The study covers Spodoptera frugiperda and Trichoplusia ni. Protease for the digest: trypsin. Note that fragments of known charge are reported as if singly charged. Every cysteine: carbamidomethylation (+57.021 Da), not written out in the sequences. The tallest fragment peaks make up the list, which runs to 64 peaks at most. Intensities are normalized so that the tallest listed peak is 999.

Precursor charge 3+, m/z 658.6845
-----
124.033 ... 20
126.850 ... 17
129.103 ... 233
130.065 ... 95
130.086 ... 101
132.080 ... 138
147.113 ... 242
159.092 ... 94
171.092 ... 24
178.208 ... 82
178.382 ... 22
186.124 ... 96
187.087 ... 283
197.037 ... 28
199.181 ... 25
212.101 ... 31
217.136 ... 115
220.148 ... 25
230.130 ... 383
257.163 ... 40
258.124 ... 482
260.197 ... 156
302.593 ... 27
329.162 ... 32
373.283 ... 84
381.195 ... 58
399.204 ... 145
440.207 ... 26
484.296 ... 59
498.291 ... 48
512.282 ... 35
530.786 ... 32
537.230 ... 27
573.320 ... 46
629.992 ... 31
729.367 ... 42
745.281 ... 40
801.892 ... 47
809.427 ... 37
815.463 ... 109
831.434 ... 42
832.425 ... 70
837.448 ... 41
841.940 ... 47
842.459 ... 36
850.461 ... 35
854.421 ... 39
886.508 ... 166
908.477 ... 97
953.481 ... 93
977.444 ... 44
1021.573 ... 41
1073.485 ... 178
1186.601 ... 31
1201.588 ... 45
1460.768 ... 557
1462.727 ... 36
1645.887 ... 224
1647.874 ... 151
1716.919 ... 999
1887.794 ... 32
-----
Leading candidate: AWAGKPENVLAGQQELIK + a sodium ion in place of a proton (+21.982 Da) (site open) [0.90]
Peak assignments: [(129.103, "y1-18"), (130.086, "y1-17"), (147.113, "y1"), (159.092, "Imm-W"), (186.124, "int. GK"), (230.130, "a2"), (257.163, "int. AGK"), (258.124, "b2"), (260.197, "y2"), (329.162, "b3"), (373.283, "y3"), (837.448, "y7"), (850.461, "y16-17^2"), (854.421, "b8"), (908.477, "y8"), (953.481, "b9"), (1021.573, "y9"), (1460.768, "y13"), (1645.887, "y15"), (1716.919, "y16")]